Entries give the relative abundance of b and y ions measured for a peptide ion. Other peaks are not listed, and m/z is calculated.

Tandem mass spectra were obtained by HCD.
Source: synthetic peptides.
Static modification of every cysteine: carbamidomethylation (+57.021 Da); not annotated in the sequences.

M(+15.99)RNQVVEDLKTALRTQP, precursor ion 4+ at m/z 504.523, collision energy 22
116.071: 7 y1
209.597: 1 b3^2+
273.626: 21 b4^2+
323.160: 24 b5^2+
372.695: 6 b6^2+
393.727: 1 y7^2+
418.187: 2 b3
424.570: 1 y11^3+
437.216: 2 b7^2+
457.593: 7 y12^3+
457.775: 1 y8^2+
490.616: 1 y13^3+
494.729: 2 b8^2+
501.278: 2 y4
514.317: 9 y9^2+
546.245: 26 b4
557.638: 1 b14^3+
571.316: 1 y15^3+
571.830: 7 y10^2+
614.362: 2 y5
623.350: 1 y16^3+
634.007: 13 b16^3+
636.351: 46 y11^2+
645.314: 16 b5
685.399: 1 y6
685.886: 100 y12^2+
735.420: 9 y13^2+
744.382: 2 b6
786.447: 3 y7
914.542: 1 y8

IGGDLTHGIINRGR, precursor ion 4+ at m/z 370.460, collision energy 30
130.085: 3 y3^3+
171.113: 4 b2
175.119: 7 y1
232.140: 4 y2
308.182: 29 y8^3+
308.188: 29 y5^2+
341.865: 13 y9^3+
343.161: 3 b4
364.730: 5 y6^2+
379.560: 6 y10^3+
393.241: 66 y7^2+
417.902: 4 y11^3+
436.909: 12 y12^3+
455.916: 14 y13^3+
456.245: 12 b5
461.770: 88 y8^2+
512.294: 100 y9^2+
568.836: 29 y10^2+
615.369: 3 y5
626.349: 15 y11^2+
728.453: 2 y6
785.474: 8 y7

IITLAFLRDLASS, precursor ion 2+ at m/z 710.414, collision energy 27
106.050: 7 y1
193.082: 68 y2
227.175: 100 b2
264.119: 11 y3
328.223: 60 b3
377.203: 1 y4
441.307: 9 b4
454.745: 1 y8^2+
464.803: 1 b8^2+
490.264: 1 y9^2+
512.344: 11 b5
522.316: 14 b9^2+
546.806: 1 y10^2+
578.858: 4 b10^2+
597.330: 2 y11^2+
614.377: 4 b11^2+
648.331: 17 y6
653.872: 1 y12^2+
657.893: 2 b12^2+
659.413: 4 b6
761.415: 19 y7
772.497: 1 b7
908.484: 42 y8
928.598: 5 b8
979.521: 47 y9
1043.625: 11 b9
1092.605: 19 y10
1156.709: 15 b10
1193.652: 62 y11
1227.746: 25 b11
1306.737: 3 y12
1314.778: 1 b12

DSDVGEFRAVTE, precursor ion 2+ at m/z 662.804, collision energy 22
148.060: 16 y1
203.066: 8 b2
249.108: 100 y2
318.093: 74 b3
348.177: 3 y3
417.162: 31 b4
419.214: 3 y4
453.701: 1 b8^2+
454.727: 1 y8^2+
474.183: 7 b5
489.220: 6 b9^2+
504.261: 4 y9^2+
538.754: 7 b10^2+
561.775: 2 y10^2+
575.315: 8 y5
589.278: 13 b11^2+
603.226: 7 b6
605.291: 1 y11^2+
722.383: 15 y6
750.294: 2 b7
851.426: 7 y7
906.395: 4 b8
908.447: 64 y8
977.432: 6 b9
1007.516: 7 y9
1076.501: 37 b10
1122.543: 4 y10
1177.548: 5 b11

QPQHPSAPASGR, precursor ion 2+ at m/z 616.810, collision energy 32
175.119: 2 y1
354.177: 1 b3
440.225: 6 y9^2+
487.262: 12 y5
504.254: 1 y10^2+
552.781: 4 y11^2+
558.299: 4 y6
645.331: 7 y7
742.384: 100 y8
879.443: 9 y9
1007.502: 16 y10

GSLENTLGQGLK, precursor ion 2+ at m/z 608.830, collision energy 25
145.061: 5 b2
147.113: 18 y1
258.145: 21 b3
260.197: 5 y2
317.218: 25 y3
358.719: 1 y7^2+
387.187: 23 b4
415.740: 1 y8^2+
445.277: 9 y4
480.261: 7 y9^2+
501.230: 6 b5
502.298: 74 y5
536.803: 34 y10^2+
580.320: 4 y11^2+
602.278: 8 b6
615.382: 45 y6
715.362: 6 b7
716.430: 42 y7
772.384: 1 b8
830.473: 100 y8
900.442: 3 b9
957.464: 1 b10
959.516: 67 y9
1070.548: 3 b11
1072.600: 7 y10

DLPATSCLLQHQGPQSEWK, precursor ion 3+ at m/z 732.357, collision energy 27
147.113: 4 y1
229.118: 13 b2
326.171: 3 b3
333.192: 11 y2
339.166: 1 y5^2+
397.208: 1 b4
548.762: 6 y9^2+
549.267: 6 y4
612.791: 1 y10^2+
669.333: 4 y11^2+
725.875: 5 y12^2+
774.378: 4 y6
805.891: 10 y13^2+
831.400: 13 y7
849.407: 22 y14^2+
899.931: 62 y15^2+
935.449: 38 y16^2+
959.458: 5 y8
983.976: 100 y17^2+
1096.517: 7 y9
1224.576: 3 y10

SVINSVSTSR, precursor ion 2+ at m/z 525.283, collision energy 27
175.119: 2 y1
187.108: 68 b2
262.151: 3 y2
300.192: 16 b3
318.669: 1 y6^2+
363.199: 7 y3
375.691: 2 y7^2+
414.235: 6 b4
432.233: 30 y8^2+
450.231: 51 y4
481.767: 1 y9^2+
501.267: 5 b5
549.299: 28 y5
600.335: 1 b6
636.331: 56 y6
687.367: 1 b7
750.374: 100 y7
863.458: 65 y8
875.447: 1 b9

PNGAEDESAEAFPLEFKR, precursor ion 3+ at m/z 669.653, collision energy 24
175.119: 3 y1
212.103: 14 b2
269.124: 4 b3
340.162: 3 b4
395.235: 57 y6^2+
450.282: 4 y3
468.769: 17 y7^2+
469.204: 7 b5
504.287: 7 y8^2+
568.809: 4 y9^2+
579.325: 7 y4
584.231: 6 b6
604.327: 4 y10^2+
647.843: 4 y11^2+
692.409: 6 y5
712.364: 5 y12^2+
713.274: 5 b7
769.878: 9 y13^2+
789.462: 100 y6
800.306: 5 b8
834.399: 13 y14^2+
871.343: 11 b9
898.429: 32 y16^2+
936.530: 18 y7
955.450: 22 y17^2+
1000.385: 20 b10
1007.567: 11 y8
1071.422: 26 b11
1136.610: 5 y9
1218.491: 6 b12

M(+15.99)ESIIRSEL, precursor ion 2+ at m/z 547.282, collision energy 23
132.102: 18 y1
261.145: 2 y2
277.085: 74 b2
348.177: 6 y3
364.117: 23 b3
373.697: 3 b6^2+
417.213: 3 b7^2+
477.201: 13 b4
481.734: 100 b8^2+
504.278: 46 y4
590.285: 10 b5
617.362: 65 y5
730.446: 31 y6
746.387: 8 b6
817.478: 91 y7
833.419: 4 b7
946.520: 12 y8
962.461: 11 b8